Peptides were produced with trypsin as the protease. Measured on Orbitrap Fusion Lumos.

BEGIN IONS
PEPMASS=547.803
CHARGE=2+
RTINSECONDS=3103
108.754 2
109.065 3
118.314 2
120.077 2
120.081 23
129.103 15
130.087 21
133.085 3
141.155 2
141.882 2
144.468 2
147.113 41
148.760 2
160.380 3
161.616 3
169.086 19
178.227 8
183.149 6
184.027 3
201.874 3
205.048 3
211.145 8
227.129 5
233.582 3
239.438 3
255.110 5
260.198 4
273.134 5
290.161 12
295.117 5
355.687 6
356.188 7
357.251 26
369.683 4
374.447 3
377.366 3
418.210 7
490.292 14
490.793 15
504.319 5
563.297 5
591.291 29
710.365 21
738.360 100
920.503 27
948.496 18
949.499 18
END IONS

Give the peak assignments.
147.11 [y1 +K], 260.20 [y2 +L], 357.25 [y3 +P], 504.32 [y4 +F], 490.29 [y8++], 591.29 [b5], 738.36 [b6 +F], 369.68 [b6++], 418.21 [b7++ +P], 948.50 [b8 +L], 129.10 [y1-H2O], 130.09 [y1-NH3], 255.11 [b2-NH3], 563.30 [a5], 710.37 [a6], 920.50 [a8], 183.15 [int PL-CO], 211.15 [int PL], 120.08 [Imm-F], 490.79 [y8++ isotope], 949.50 [b8 isotope]

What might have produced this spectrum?
1) DRYGVFPLK [0.99]

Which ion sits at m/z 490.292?
The peak at m/z 490.292 is the ion y8++, which here means the last 8 residues (RYGVFPLK), charge 2+.